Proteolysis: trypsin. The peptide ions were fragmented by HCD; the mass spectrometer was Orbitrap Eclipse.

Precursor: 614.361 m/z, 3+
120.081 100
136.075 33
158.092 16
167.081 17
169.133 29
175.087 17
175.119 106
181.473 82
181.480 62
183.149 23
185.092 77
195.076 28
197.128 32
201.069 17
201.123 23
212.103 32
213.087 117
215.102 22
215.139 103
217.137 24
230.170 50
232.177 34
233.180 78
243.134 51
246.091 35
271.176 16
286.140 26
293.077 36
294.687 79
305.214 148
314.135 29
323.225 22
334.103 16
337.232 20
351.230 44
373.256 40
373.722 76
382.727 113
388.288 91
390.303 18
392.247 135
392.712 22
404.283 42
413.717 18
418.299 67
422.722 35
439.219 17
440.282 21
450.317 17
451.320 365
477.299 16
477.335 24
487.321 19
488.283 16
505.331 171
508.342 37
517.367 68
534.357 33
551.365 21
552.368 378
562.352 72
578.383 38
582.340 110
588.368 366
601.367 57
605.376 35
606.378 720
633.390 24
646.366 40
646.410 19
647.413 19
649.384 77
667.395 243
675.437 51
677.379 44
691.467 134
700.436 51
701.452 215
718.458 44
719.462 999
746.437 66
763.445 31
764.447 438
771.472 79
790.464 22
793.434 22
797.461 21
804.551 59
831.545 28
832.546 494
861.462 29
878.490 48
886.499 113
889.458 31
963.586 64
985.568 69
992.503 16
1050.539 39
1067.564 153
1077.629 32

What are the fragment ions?
451.32 is y1 +K(+304.21); 552.37 is y2 +T; 667.40 is y3 +D; 764.45 is y4 +P; 382.73 is y4^2+; 878.49 is y5 +N; 392.25 is b1 +(+304.21)-S; 505.33 is b2 +L; 606.38 is b3 +T; 719.46 is b4 +L; 832.55 is b5 +L; 963.59 is b6 +M; 1077.63 is b7 +N; 534.36 is y2-H2O; 649.38 is y3-H2O; 746.44 is y4-H2O; 373.72 is y4-H2O^2+; 861.46 is y5-NH3; 992.50 is y6-NH3; 487.32 is b2-H2O; 588.37 is b3-H2O; 701.45 is b4-H2O; 477.34 is a2; 578.38 is a3; 691.47 is a4; 804.55 is a5; 185.09 is PD-CO internal; 197.13 is LT-H2O internal; 212.10 is NP internal; 213.09 is PD internal; 215.14 is LT internal; 246.09 is MN internal; 314.14 is PDT internal; 305.21 is whole tag

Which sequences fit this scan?
(+304.21)-SLTLLMNPDTK(+304.21)
Assignment confidence: near certain
Could also be: nothing close

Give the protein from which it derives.
Ceruloplasmin (Cp, Q61147, Mus musculus), residues 677 to 687.

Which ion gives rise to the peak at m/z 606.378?
The ion observed at m/z 606.378 is b3. It represents the first 3 residues (SLT), charge 1+.

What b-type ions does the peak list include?
b1, b2, b3, b4, b5, b6 and b7.

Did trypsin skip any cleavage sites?
None.